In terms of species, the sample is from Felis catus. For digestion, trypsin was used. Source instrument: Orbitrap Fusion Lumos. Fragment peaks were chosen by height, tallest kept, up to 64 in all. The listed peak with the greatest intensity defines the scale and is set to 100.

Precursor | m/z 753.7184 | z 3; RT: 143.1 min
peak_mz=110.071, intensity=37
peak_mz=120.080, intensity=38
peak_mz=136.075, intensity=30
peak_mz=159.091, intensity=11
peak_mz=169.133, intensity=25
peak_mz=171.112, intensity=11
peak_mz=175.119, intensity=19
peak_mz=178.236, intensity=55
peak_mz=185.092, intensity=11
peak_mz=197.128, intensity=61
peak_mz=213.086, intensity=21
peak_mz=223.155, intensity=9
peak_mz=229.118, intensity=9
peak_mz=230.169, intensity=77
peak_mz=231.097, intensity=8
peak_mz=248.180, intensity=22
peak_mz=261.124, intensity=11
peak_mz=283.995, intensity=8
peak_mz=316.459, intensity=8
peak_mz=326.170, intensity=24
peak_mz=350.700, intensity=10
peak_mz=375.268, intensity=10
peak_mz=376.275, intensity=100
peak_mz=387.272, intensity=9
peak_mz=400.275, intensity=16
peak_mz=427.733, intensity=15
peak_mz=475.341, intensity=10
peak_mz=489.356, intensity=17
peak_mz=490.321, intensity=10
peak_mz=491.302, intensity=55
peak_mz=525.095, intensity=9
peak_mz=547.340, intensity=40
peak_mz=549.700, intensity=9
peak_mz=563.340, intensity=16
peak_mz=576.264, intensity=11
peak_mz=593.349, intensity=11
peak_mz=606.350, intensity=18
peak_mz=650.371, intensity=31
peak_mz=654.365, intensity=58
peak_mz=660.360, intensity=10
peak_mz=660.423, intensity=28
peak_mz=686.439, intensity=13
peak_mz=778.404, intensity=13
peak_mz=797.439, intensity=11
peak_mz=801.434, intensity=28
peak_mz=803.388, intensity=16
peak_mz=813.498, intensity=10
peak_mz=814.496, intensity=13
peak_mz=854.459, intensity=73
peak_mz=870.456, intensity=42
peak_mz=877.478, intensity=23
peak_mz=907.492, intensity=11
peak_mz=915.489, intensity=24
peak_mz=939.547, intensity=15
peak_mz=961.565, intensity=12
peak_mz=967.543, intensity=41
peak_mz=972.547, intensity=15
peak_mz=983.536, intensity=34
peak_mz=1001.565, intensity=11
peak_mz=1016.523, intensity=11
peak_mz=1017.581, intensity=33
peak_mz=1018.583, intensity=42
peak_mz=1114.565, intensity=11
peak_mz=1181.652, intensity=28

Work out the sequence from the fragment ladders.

With m/z 753.7184 and charge 3+, the precursor has a neutral mass of 2258.133 Da.

Reading from the C-terminal end, the y series starts at water plus a proton (19.018):
y1 376.275: +357.257 = K(+229.16)
y2 491.302: +115.027 = D
y3 654.365: +163.063 = Y
y4 801.434: +147.069 = F
y6 1016.523: +215.089 = a gap consistent with N + T, or Q + S
Delta mass, final y ion to intact peptide (MH+): 1242.62 = residues not identified by this step

b ladder, starting at 1.007 for a proton, read from the N-terminus:
b2 400.275: +399.268 = a gap consistent with A + V, or G + L/I, after taking off the terminal +229.16
b3 563.340: +163.065 = Y
b4 650.371: +87.031 = S
b5 797.439: +147.068 = F
b6 854.459: +57.020 = G
b7 967.543: +113.084 = L/I

The complement of y 1016.523 lies 276.08 from b 967.543: a gap consistent with E + M(+15.99)

Reading, N- to C-terminus: {399.268}YSFGL{276.08}{215.089}FYDK(tmt) (unresolved stretches are given as masses). Mass does not tell L from I, so L stands for either.

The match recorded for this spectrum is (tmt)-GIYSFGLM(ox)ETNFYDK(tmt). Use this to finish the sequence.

(tmt)-GI accounts for the 399.268 gap (calc. 399.268).
M(ox)E accounts for the 276.08 gap (calc. 276.078).
TN accounts for the 215.089 gap (calc. 215.091).
Calculated mass 2258.134 Da; observed 2258.133 Da.

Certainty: 99%
Identified fragments:
  120.080 immonium F
  136.075 immonium Y
  230.169 intact tag
  376.275 y1
  400.275 b2
  491.302 y2
  563.340 b3
  650.371 b4
  654.365 y3
  797.439 b5
  801.434 y4
  854.459 b6
  939.547 a7
  967.543 b7
  1016.523 y6